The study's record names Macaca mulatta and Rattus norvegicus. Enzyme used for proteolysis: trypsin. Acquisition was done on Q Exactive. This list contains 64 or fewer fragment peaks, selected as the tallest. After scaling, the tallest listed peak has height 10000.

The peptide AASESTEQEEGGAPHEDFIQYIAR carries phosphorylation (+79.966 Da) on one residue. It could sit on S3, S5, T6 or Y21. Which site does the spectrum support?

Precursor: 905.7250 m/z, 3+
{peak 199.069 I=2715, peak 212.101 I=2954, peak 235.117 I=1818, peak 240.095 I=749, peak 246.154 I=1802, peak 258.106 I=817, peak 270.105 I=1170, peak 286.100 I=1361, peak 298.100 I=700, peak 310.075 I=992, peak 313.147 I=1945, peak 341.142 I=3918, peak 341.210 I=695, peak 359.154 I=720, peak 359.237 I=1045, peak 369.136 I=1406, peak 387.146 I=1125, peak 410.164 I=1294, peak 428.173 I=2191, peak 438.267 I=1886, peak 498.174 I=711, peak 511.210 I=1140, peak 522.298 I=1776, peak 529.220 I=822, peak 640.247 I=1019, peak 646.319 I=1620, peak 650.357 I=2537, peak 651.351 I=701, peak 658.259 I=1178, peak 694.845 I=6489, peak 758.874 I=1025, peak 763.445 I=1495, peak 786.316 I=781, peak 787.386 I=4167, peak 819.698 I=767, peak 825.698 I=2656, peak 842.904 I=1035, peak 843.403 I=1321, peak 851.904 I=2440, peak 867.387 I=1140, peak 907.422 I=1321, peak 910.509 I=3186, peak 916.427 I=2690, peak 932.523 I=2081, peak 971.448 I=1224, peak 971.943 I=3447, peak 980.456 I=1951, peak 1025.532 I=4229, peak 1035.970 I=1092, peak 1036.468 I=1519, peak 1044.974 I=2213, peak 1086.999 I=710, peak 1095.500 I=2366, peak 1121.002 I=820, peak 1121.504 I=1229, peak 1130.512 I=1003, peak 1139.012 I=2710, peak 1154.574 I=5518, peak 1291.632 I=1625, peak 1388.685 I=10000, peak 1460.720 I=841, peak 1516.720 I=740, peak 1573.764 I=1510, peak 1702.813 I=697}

It is on S3, making the peptide AAS(ph)ESTEQEEGGAPHEDFIQYIAR. Ion evidence (b3 at 310.075 and y20 2+ at 1139.012) fits S3, not S5. When tested against b3 at 310.075, y19 2+ at 1095.500 and y20 2+ at 1139.012, the placement at S3 holds and the placement at T6 does not. Supporting ion data: y11 2+ at 694.845, y9 at 1154.574 and y11 at 1388.685. Fit: S3, not Y21.

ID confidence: strong
Close rivals: AASES(ph)TEQEEGGAPHEDFIQYIAR [very weak]
Annotation for the first candidate: 246.154 (y2), 359.237 (y3), 522.298 (y4), 650.357 (y5), 763.445 (y6), 910.509 (y7), 1025.532 (y8), 1154.574 (y9), 1291.632 (y10), 646.319 (y10 2+), 1388.685 (y11), 694.845 (y11 2+), 758.874 (y13 2+), 1573.764 (y14), 787.386 (y14 2+), 1702.813 (y15), 851.904 (y15 2+), 916.427 (y16 2+), 980.456 (y17 2+), 1044.974 (y18 2+), 1095.500 (y19 2+), 1139.012 (y20 2+), 310.075 (b3), 842.904 (y15-H2O 2+), 907.422 (y16-H2O 2+), 971.448 (y17-H2O 2+), 971.943 (y17-NH3 2+), 1035.970 (y18-H2O 2+), 1036.468 (y18-NH3 2+), 212.101 (b3-H3PO4), 341.142 (b4-H3PO4), 428.173 (b5-H3PO4), 529.220 (b6-H3PO4), 658.259 (b7-H3PO4), 786.316 (b8-H3PO4), 235.117 (internal-PH), 240.095 (internal-EQ-H2O), 258.106 (internal-EQ), 359.154 (internal-TEQ), 369.136 (internal-EQE-H2O), 387.146 (internal-EQE), 843.403 (y15-H2O 2+ M+1)